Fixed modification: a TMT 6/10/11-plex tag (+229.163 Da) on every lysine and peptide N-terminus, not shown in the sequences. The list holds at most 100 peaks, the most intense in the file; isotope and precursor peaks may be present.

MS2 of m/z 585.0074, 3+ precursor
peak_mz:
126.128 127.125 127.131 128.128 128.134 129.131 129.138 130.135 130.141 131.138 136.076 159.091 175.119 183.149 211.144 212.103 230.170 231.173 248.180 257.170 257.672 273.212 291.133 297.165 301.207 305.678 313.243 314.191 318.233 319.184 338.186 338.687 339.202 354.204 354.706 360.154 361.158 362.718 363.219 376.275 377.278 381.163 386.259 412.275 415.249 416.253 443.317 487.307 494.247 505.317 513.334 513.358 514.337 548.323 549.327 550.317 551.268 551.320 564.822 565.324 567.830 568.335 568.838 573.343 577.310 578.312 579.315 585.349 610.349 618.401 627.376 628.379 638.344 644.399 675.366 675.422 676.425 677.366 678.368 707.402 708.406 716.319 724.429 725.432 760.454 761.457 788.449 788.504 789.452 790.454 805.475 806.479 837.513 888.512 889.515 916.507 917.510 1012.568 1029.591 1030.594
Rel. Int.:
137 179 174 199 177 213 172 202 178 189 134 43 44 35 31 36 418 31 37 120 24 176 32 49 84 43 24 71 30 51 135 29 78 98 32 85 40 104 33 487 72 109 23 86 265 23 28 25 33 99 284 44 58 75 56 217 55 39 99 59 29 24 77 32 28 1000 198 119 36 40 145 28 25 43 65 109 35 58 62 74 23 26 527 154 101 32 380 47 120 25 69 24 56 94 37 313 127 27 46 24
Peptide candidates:
- ANYPLQLPNHK: 0.99
Theoretical neutral mass: 1752.0088 Da; Precursor error: -4.8 ppm; Bond coverage: 10 of 10; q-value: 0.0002; Observed mass: 1752.000 Da; Residues the ladder does not order: none
Assigned peaks: reporter ion (126.128), reporter ion (127.125), reporter ion (127.131), reporter ion (128.128), reporter ion (128.134), reporter ion (129.131), reporter ion (129.138), reporter ion (130.135), reporter ion (130.141), reporter ion (131.138), imm(Y) (136.076), int(PL-CO) (183.149), int(PL) (211.144), int(PN) (212.103), intact tag (230.170), intact tag iso1 (231.173), y2^2+ (257.170), y2^2+ iso1 (257.672), a1 (273.212), b1 (301.207), y3-NH3^2+ (305.678), y3^2+ (314.191), int(PLQ) (339.202), y4-NH3^2+ (354.204), y4-NH3^2+ iso1 (354.706), y4^2+ (362.718), y4^2+ iso1 (363.219), y1 (376.275), y1 iso1 (377.278), b2 (415.249), b2 iso1 (416.253), y2 (513.334), y2 iso1 (514.337), a3 (550.317), a3 iso1 (551.320), b3 (578.312), b3 iso1 (579.315), y3-NH3 (610.349), y3 (627.376), y3 iso1 (628.379), b4 (675.366), y4-NH3 (707.402), y4-NH3 iso1 (708.406), y4 (724.429), y4 iso1 (725.432), a5 (760.454), a5 iso1 (761.457), b5 (788.449), b5 iso1 (789.452), b5 iso2 (790.454), y5 (837.513), a6 (888.512), a6 iso1 (889.515), b6 (916.507), b6 iso1 (917.510), b7-NH3 (1012.568), b7 (1029.591), b7 iso1 (1030.594)

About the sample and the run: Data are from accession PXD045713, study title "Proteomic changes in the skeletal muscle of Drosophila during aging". This sample is of Drosophila melanogaster origin. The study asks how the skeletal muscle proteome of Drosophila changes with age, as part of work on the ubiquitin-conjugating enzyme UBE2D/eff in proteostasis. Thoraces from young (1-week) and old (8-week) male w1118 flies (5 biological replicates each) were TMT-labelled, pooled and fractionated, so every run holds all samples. Experimental condition: run type: fraction series; strain: w1118; material: thorax (skeletal muscle), male; mixed conditions: age 1 week and 8 weeks; fraction: 2. Proteins were subjected to digestion with trypsin. The peptide ions were fragmented by HCD; the mass spectrometer was Orbitrap Fusion.